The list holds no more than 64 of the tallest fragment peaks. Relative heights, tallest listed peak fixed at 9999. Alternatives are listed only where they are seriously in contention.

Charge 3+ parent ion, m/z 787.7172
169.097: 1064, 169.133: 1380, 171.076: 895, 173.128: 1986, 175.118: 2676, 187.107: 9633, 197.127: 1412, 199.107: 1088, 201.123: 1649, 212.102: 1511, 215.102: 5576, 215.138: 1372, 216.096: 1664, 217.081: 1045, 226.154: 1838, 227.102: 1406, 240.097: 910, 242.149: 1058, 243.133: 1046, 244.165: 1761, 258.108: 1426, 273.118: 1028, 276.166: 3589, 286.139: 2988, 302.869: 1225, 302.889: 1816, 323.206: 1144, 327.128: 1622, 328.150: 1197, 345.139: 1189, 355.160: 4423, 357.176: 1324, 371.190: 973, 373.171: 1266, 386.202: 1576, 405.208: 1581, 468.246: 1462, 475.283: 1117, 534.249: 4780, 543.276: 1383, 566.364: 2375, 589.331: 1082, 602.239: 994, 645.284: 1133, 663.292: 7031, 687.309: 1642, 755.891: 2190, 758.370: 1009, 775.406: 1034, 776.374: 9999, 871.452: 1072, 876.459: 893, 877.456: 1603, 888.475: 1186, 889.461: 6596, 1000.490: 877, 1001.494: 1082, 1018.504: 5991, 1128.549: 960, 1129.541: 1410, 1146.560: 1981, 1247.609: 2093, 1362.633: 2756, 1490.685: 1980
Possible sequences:
1. DVASLGSQLQDTQELLQ[Deamidated]EETR	confident
Elemental formula: C97H161N27O41
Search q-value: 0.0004
Protein: Myosin-11 (Myh11, O08638)
Precursor neutral mass: 2360.130 Da
What each peak is:
* 776.374 = y6
* 187.107 = a2
* 663.292 = y5
* 889.461 = y7
* 1018.504 = y8
* 215.102 = b2
* 534.249 = y4
* 355.160 = b4-H2O
* 276.166 = y2
* 286.139 = b3
* 1362.633 = y11
* 175.118 = y1
* 1247.609 = y10
* 173.128 = int SL-CO
* 1146.560 = y9
* 1490.685 = y12
* 216.096 = int SQ
* 201.123 = int SL
* 327.128 = int QDT-H2O
* 405.208 = y3
* 386.202 = int LGSQ
* 468.246 = b5-H2O
* 258.108 = int QE
* 1129.541 = y9-NH3
* 543.276 = b6
* 215.138 = int EL-CO
* 357.176 = int LQD
* 373.171 = b4
* 345.139 = int QDT
* 645.284 = y5-H2O
* 1001.494 = y8-H2O iso1
* 871.452 = b9
* 242.149 = int QL
* 243.133 = int EL
* 217.081 = int DT
* 273.118 = int GSQ
* 758.370 = b8
* 371.190 = int QEL
* 1128.549 = y9-H2O
* 240.097 = int QE-H2O
* 1000.490 = y8-H2O

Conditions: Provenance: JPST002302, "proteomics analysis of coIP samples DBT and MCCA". The biological source of the sample is Mus musculus. Experimental condition: genotype: wild type; treatment: anti-MCCA antibody pull-down. Cleaved with trypsin. Data were collected with HCD fragmentation on Q Exactive.